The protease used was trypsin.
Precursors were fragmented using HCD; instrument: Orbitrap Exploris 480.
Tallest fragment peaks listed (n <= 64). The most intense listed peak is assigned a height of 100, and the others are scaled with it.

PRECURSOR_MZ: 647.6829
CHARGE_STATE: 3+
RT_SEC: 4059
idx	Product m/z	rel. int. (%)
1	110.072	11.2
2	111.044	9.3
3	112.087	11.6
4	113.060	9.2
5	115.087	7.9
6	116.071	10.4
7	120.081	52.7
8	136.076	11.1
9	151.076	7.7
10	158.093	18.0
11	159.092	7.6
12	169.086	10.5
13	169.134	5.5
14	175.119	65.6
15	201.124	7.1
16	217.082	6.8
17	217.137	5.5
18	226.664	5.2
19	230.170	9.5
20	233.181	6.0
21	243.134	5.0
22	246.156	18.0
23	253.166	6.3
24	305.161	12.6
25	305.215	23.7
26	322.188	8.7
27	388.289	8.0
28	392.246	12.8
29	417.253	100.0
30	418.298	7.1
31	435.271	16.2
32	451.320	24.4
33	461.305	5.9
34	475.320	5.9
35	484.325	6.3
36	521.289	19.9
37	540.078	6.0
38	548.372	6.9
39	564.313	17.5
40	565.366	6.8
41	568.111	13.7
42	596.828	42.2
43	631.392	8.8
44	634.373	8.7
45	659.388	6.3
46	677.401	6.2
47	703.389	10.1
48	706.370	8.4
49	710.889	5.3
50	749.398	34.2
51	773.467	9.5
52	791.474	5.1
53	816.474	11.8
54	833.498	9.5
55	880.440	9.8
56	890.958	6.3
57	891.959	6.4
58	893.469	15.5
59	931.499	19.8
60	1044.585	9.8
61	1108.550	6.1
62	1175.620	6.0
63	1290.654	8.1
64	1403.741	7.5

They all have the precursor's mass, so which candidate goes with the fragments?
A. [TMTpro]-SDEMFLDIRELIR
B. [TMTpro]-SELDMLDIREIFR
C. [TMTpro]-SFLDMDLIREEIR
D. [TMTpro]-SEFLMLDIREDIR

[TMTpro]-SELDMLDIREIFR, candidate B. The matched b and y ions number 3 for A, 14 for B, 3 for C and 4 for D.

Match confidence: 99%
Assignments: Imm-R-NH3 at 112.087, Imm-F at 120.081, y1-NH3 at 158.093, y1 at 175.119, int EL at 243.134, y2-NH3 at 305.161, intact tag at 305.215, y2 at 322.188, b1 at 392.246, y6^2+ at 417.253, y3 at 435.271, b2 at 521.289, y4 at 564.313, y9^2+ at 596.828, b3 at 634.373, y5-NH3 at 703.389, y11^2+ at 710.889, b4 at 749.398, y6-NH3 at 816.474, y6 at 833.498, b5 at 880.440, y7-NH3 at 931.499, y8-NH3 at 1044.585, b7 at 1108.550, y9-NH3 at 1175.620, y10-NH3 at 1290.654, y11-NH3 at 1403.741